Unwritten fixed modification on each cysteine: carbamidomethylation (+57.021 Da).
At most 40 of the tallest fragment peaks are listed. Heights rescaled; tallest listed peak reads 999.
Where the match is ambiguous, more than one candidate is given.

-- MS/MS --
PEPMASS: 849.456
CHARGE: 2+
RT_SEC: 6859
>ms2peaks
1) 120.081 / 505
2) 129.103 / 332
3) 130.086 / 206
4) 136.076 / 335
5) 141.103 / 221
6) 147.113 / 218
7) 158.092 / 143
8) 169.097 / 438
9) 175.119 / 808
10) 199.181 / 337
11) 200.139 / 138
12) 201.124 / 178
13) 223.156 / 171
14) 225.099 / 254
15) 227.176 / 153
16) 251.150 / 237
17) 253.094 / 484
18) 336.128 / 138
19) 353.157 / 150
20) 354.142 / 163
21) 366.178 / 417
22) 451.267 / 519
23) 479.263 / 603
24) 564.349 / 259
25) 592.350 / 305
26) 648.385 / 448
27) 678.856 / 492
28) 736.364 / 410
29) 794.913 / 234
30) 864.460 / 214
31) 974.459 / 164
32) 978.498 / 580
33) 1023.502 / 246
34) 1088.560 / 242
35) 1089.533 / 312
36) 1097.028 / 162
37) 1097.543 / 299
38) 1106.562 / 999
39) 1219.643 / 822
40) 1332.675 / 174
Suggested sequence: LLDHLQNTDNFLVR (prob. 0.99)
Modifications: none
Elemental formula: C75H120N22O23
Theoretical neutral mass: 1696.8897 Da
Explained intensity: 72%
Measured neutral mass: 1696.897 Da
Order taken from the database: T8-D9, N10-V13
Explained peaks:
| m/z | ion |
|---|---|
| 120.081 | F immonium |
| 158.092 | y1-NH3 |
| 175.119 | y1 |
| 199.181 | a2 |
| 223.156 | int HL-CO |
| 225.099 | int DH-CO |
| 227.176 | b2 |
| 251.150 | int HL |
| 253.094 | int DH |
| 366.178 | int LDH |
| 451.267 | a4 |
| 479.263 | b4 |
| 564.349 | a5 |
| 592.350 | b5 |
| 648.385 | y5 |
| 678.856 | y11²⁺ |
| 736.364 | y12²⁺ |
| 864.460 | y7 |
| 978.498 | y8 |
| 1088.560 | y9-H2O |
| 1089.533 | y9-NH3 |
| 1106.562 | y9 |
| 1219.643 | y10 |

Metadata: Species listed for the study: Caenorhabditis elegans and Homo sapiens. Proteolytic enzyme: trypsin. Spectra from Q Exactive HF, fragmentation method HCD.